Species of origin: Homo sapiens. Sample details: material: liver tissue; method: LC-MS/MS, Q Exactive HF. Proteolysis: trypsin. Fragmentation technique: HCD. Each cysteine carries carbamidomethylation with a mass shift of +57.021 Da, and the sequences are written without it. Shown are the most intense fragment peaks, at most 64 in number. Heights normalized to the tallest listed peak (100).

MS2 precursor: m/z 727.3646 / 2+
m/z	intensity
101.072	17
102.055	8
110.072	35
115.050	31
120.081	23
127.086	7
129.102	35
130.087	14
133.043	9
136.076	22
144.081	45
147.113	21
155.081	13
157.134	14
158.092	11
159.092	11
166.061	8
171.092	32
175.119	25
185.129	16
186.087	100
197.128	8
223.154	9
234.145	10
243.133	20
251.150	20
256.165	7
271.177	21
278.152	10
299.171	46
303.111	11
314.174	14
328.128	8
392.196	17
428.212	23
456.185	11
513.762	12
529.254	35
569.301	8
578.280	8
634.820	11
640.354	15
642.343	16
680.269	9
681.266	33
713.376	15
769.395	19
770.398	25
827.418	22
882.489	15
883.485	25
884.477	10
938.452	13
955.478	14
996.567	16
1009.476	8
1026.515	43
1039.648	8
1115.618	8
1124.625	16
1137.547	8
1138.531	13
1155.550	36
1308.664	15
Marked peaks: [(147.113, "y1 +K"), (278.152, "y2 +M"), (392.196, "y3 +N"), (529.254, "y4 +H"), (642.343, "y5 +L"), (713.376, "y6 +A"), (827.418, "y7 +N"), (955.478, "y8 +Q"), (1026.515, "y9 +A"), (513.762, "y9(2+)"), (1155.550, "y10 +E"), (578.280, "y10(2+)"), (634.820, "y11(2+) +L"), (115.050, "b1 +[Carbamyl]-A"), (186.087, "b2 +A"), (299.171, "b3 +L"), (428.212, "b4 +E"), (129.102, "y1-18"), (130.087, "y1-17"), (938.452, "y8-17"), (1137.547, "y10-18"), (1138.531, "y10-17"), (158.092, "a2"), (271.177, "a3"), (157.134, "int AL-28"), (185.129, "int AL"), (223.154, "int LH-28"), (243.133, "int LE"), (251.150, "int LH"), (101.072, "Q immonium"), (102.055, "E immonium"), (110.072, "H immonium")]
Peptide call: [Carbamyl]-AALEAQNALHNMK (prob. 99%)
Elemental formula: C60H100N20O20S | Protein match: CUGBP Elav-like family member 1 (CELF1, Q92879) | Precursor neutral mass: 1452.715 Da | Residues whose order the peaks leave open: none